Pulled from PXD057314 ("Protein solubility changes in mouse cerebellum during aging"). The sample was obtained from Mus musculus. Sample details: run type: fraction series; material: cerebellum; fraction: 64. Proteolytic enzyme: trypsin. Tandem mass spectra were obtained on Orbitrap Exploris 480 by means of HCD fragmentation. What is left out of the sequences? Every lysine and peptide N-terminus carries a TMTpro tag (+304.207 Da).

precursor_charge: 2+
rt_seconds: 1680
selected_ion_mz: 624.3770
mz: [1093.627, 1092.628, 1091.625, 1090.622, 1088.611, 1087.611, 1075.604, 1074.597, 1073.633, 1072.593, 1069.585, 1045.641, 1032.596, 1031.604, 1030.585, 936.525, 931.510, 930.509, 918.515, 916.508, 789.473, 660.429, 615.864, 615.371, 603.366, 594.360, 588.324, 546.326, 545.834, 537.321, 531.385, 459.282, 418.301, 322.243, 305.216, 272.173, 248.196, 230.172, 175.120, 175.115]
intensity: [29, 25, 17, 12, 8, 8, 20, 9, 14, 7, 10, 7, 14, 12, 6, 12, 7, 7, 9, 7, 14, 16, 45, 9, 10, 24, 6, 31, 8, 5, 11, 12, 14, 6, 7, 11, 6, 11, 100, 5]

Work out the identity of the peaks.
y1 175.120 | y3 459.282 | y4 588.324 | b1 418.301 | b2 531.385 | b3 660.429 | b4 789.473 | b6 1073.633 | b6++ 537.321 | a6 1045.641 | precursor-H2O++ 615.371 | precursor-NH3++ 615.864 | intact tag 305.216

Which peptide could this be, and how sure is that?
LLEEQRR, 0.90

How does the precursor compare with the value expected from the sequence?
The error is +6.1 ppm, given a calculated m/z of 624.3732.

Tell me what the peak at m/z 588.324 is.
The peak at m/z 588.324 is assigned to y4, which represents the last 4 residues (EQRR), charge 1+.

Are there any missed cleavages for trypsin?
It contains 1, located after R6.